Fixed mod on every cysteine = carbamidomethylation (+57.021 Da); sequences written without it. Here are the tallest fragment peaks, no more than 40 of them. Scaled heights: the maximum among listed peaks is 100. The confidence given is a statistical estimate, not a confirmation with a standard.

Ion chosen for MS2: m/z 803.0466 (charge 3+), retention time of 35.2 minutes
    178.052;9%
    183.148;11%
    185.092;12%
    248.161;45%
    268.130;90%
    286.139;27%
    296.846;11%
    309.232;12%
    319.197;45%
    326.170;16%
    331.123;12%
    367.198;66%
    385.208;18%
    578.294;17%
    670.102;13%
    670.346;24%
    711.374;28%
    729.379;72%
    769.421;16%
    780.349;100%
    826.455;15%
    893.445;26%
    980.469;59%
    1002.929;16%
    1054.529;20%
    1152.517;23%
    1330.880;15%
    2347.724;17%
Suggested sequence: (ac)-AATVKSEPLDSNGDSLSDQMATK (almost certain, 99%)
Mods: acetylation on the N-terminus
Chemical formula: C98H163N27O41S
Calculated monoisotopic mass: 2406.1220 Da
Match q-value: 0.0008
Source protein: Serine protease FAM111A (LOC106594603, A0ABM3EAC6)
Protein's organism: Salmo salar
Precursor neutral mass: 2406.118 Da
Order not fixed by the main ion series: A1-A2, K5-E7, P8-D10, S11-N12, G13-D14, S17-D18, Q19-M20, T22-K23
Assigned peaks:
m/z 780.35: y7
m/z 268.13: b3-H2O
m/z 729.38: b7
m/z 367.20: b4-H2O
m/z 980.47: y9
m/z 319.20: y3
m/z 248.16: y2
m/z 711.37: b7-H2O
m/z 286.14: b3
m/z 893.45: y8
m/z 1152.52: y11
m/z 1054.53: b10
m/z 385.21: b4
m/z 578.29: y5
m/z 326.17: internal-PLD
m/z 185.09: b2
m/z 331.12: internal-SDQ

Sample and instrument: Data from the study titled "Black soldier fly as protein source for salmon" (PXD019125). Species of origin: Salmo salar. Protease for the digest: trypsin. Instrument and fragmentation method: Q Exactive, HCD.